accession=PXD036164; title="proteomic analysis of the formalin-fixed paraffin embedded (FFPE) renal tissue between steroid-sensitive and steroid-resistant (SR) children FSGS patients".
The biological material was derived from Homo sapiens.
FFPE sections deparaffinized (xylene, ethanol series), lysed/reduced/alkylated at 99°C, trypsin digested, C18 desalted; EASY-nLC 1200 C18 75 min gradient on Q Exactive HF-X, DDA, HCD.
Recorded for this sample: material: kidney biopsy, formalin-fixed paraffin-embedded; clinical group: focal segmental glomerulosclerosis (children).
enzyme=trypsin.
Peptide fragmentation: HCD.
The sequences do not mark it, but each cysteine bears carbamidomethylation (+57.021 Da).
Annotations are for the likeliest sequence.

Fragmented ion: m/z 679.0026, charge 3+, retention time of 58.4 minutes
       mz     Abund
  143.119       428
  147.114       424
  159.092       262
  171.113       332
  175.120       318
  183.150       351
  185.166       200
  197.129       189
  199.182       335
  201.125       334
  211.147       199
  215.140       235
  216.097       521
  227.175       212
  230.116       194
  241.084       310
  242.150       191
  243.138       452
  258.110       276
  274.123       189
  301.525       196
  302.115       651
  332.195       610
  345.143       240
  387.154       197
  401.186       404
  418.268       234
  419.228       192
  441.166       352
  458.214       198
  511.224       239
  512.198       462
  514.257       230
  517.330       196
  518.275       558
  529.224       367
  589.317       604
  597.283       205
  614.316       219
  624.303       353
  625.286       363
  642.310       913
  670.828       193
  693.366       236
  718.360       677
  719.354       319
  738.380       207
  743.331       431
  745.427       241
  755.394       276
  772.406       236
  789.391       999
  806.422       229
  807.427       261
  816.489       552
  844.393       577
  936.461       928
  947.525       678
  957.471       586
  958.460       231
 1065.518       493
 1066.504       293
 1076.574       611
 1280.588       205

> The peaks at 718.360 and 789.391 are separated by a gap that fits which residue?
Gap 71.031: alanine (A), residue mass 71.037.

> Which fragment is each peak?
  147.114 y1
  159.092 Imm-W
  199.182 internal LL-CO
  201.125 internal LS
  216.097 internal SQ
  227.175 internal LL
  230.116 a2
  241.084 b2-NH3
  258.110 b2
  332.195 y3
  345.143 internal SQE
  387.154 b3
  441.166 b4-NH3
  511.224 b5-H2O
  512.198 b5-NH3
  518.275 y4
  529.224 b5
  589.317 y5
  597.283 y10^2
  614.316 a6
  624.303 b6-H2O
  625.286 b6-NH3
  642.310 b6
  718.360 y6
  738.380 b7-NH3
  755.394 b7
  789.391 y7
  936.461 y8
  1065.518 y9
  1280.588 y11

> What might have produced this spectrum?
QEEAALLSQEFAEAWGQK
Reliability: 99%
Lower-ranked matches: n/a

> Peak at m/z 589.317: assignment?
m/z 589.317 represents y5, namely the last 5 residues (AWGQK), charge 1+.